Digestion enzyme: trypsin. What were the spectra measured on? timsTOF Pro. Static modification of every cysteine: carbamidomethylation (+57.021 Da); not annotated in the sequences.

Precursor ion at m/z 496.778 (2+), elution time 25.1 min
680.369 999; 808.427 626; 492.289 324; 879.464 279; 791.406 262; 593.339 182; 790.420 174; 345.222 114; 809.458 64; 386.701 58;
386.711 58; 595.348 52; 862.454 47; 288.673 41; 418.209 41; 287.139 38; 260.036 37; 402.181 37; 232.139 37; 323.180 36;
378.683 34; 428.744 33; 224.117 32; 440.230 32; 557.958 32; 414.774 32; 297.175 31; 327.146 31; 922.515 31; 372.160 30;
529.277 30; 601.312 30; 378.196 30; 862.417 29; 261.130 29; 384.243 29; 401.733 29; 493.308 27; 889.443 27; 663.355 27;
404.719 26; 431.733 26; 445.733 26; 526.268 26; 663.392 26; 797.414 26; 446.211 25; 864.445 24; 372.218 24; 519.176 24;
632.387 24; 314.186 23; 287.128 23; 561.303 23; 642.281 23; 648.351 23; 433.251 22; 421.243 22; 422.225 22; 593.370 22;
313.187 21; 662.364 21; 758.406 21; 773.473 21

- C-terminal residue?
  That is arginine (R).

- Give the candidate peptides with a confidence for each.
  LAQSTFIGR, 0.99

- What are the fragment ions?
  y2: 232.139
y5++: 297.175
b3: 313.187
y3: 345.222
y7++: 404.719
y8++: 440.230
y4: 492.289
y5: 593.339
y6-H2O: 662.364
y6-NH3: 663.355
y6: 680.369
y7-H2O: 790.420
y7-NH3: 791.406
y7: 808.427
y8: 879.464

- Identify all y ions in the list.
  y2, y3, y4, y5, y6, y7 and y8.